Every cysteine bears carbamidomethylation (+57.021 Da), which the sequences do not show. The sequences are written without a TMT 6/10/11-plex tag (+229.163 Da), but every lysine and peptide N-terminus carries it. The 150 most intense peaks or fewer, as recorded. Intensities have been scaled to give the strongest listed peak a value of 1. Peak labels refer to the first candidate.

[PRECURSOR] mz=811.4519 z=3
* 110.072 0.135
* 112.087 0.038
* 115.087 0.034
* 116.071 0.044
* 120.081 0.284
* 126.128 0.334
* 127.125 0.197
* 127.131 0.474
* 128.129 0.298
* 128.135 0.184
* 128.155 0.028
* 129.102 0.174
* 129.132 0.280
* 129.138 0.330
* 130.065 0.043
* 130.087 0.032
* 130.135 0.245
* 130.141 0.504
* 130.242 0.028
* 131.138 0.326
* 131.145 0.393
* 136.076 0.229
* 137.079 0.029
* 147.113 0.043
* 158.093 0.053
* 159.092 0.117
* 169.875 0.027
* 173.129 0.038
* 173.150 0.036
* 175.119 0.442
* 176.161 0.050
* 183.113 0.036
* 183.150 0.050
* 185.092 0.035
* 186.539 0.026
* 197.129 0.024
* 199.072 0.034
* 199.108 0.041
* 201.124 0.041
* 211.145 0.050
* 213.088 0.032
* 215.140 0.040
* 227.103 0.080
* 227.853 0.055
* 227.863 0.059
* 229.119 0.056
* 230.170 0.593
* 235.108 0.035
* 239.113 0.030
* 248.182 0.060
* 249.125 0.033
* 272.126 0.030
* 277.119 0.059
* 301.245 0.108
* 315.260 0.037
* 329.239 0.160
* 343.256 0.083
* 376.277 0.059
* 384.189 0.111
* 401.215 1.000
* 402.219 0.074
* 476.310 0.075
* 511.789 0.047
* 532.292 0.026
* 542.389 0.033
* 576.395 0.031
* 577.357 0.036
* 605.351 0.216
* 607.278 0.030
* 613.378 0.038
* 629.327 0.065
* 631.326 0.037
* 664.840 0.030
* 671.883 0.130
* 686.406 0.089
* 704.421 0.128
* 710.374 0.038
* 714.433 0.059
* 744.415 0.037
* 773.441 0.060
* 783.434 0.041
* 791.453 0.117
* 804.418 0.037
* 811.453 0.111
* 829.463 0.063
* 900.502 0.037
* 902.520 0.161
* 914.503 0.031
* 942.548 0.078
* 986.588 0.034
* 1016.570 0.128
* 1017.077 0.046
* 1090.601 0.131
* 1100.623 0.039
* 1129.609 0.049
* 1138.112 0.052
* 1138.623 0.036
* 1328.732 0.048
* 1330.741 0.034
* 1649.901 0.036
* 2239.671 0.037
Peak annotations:
| m/z | ion |
|---|---|
| 112.087 | imm. R-NH3 |
| 120.081 | imm. F |
| 126.128 | reporter ion |
| 127.125 | reporter ion |
| 127.131 | reporter ion |
| 128.129 | reporter ion |
| 128.135 | reporter ion |
| 129.132 | reporter ion |
| 129.138 | reporter ion |
| 130.135 | reporter ion |
| 130.141 | reporter ion |
| 131.138 | reporter ion |
| 131.145 | reporter ion |
| 158.093 | y1-NH3 |
| 173.129 | int(SL-CO) |
| 175.119 | y1 |
| 183.113 | int(SL-H2O) |
| 185.092 | int(DP-CO) |
| 199.108 | int(PE-CO) |
| 201.124 | int(SL) |
| 213.088 | int(DP) |
| 227.103 | int(PE) |
| 229.119 | int(EV) |
| 230.170 | cleaved tag |
| 249.125 | int(FE-CO) |
| 277.119 | int(FE) |
| 301.245 | a1 |
| 329.239 | b1 |
| 384.189 | y3-NH3 |
| 401.215 | y3 |
| 402.219 | y3 isotope |
| 476.310 | b2 |
| 577.357 | a3 |
| 605.351 | b3 |
| 629.327 | y5 |
| 671.883 | y9 2+ |
| 686.406 | b4-H2O |
| 704.421 | b4 |
| 714.433 | int(DLQK) |
| 773.441 | b5-H2O |
| 791.453 | b5 |
| 811.453 | parent 3+ |
| 902.520 | b12 2+ |
| 914.503 | y14 2+ |
| 1016.570 | b14 2+ |
| 1017.077 | b14 2+ isotope |
| 1090.601 | b8 |
Leading candidate: VFEVSLADLQKDIDPER
Reliability: 99%
Monoisotopic mass: 2431.3364 Da | Explained intensity: 76% | Protein's organism: Drosophila melanogaster | Neutral mass: 2431.334 Da | Residues whose order the peaks leave open: L6-D8, L9-D12, I13-D14, P15-E16

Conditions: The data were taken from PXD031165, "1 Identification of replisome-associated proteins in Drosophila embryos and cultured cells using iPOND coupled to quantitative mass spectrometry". Biological source: Drosophila melanogaster. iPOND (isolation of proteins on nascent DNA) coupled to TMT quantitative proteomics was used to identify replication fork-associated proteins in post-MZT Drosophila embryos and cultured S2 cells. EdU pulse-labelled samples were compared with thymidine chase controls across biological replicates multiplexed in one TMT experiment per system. The sample: extract: iPOND streptavidin pull-down of EdU-labelled nascent chromatin; multiplexed conditions: EdU pulse and thymidine chase replicates. Enzymatic digestion was performed using trypsin. Peptide fragmentation: HCD.